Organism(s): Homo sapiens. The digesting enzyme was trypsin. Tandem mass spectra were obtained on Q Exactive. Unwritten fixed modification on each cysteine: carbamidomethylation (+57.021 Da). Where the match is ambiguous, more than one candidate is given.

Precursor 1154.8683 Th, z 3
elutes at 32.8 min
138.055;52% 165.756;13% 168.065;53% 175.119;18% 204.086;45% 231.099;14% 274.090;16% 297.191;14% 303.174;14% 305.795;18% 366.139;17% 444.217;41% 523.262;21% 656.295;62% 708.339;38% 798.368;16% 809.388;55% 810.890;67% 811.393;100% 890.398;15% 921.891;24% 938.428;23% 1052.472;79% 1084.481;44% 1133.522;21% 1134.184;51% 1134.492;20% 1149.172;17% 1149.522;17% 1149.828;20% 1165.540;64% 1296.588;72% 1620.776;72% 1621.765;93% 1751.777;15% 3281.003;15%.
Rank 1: TEGRPDM(ox)KTELFSSSCPGGIMLNETGQGYQR 0.90
Chemical formula: C143H228N42O52S3
Monoisotopic mass: 3461.5650 Da
Precursor error: +5.2 ppm
Matched intensity: 62%
Stretches of unproven order: T1-E2, G3-R4, P5-D6, M7-S14, S15-C16, P17-I20, G26-Q27, G28-Y29
What each peak is:
- y1, 175.119
- b2, 231.099
- y2, 303.174
- b4, 444.217
- y4, 523.262
- b6, 656.295
- y6, 708.339
- b14++, 798.368
- y7, 809.388
- y15++, 810.890
- y15++ iso1, 811.393
- b16++, 921.891
- y8, 938.428
- y9, 1052.472
- precursor-CH4SO+++, 1133.522
- precursor-NH3+++, 1149.172
- b21++, 1149.522
- y10, 1165.540
- y11, 1296.588
- y15, 1620.776